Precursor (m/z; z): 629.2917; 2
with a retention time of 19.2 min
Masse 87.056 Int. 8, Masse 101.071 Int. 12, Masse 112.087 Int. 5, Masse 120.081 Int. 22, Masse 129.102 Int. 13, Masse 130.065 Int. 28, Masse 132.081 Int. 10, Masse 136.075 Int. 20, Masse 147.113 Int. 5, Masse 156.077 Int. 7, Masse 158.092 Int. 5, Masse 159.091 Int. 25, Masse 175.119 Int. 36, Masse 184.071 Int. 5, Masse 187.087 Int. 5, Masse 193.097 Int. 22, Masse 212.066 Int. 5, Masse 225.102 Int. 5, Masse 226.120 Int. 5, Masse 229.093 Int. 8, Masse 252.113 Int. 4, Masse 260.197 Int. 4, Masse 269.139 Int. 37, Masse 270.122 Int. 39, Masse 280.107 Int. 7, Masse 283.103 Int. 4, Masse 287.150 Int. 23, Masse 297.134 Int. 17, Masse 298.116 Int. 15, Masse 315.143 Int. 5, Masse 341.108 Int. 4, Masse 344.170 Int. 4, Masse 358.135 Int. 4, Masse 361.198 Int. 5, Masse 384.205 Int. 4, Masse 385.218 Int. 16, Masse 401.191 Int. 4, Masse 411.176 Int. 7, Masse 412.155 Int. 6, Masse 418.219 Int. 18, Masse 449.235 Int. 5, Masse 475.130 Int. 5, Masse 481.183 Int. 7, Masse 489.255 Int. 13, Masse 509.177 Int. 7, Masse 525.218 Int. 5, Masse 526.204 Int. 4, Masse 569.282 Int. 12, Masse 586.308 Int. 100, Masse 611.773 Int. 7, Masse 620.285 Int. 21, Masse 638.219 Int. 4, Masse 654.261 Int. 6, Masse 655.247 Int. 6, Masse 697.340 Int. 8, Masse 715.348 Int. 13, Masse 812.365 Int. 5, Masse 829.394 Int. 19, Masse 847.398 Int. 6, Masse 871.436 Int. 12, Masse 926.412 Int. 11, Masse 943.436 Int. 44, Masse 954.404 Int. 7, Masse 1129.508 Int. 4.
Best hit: QWNNEPAGWR (confidence 99%)
Calculated mass: 1256.5687 Da | Backbone bonds with an ion: 9 of 9 | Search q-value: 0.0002 | Order not shown by the fragments: none
Annotation:
586.31: y5
943.44: y8
175.12: y1
159.09: imm W
287.15: a2
620.29: precursor-H2O(2+)
829.39: y7
418.22: y3
297.13: b2-H2O
298.12: b2-NH3
489.26: y4
715.35: y6
569.28: y5-NH3
101.07: a1
926.41: y8-NH3
229.09: NN internal
697.34: y6-H2O
87.06: imm N
411.18: b3-H2O
654.26: b5-H2O
655.25: b5-NH3
315.14: b2
158.09: y1-NH3
812.37: y7-NH3
361.20: y2
112.09: imm R-NH3
525.22: b4-H2O
226.12: PAG internal
526.20: b4-NH3
344.17: y2-NH3
401.19: a3
358.14: NNE internal
1129.51: y9

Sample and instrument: The digesting enzyme was trypsin. Fragmentation | HCD.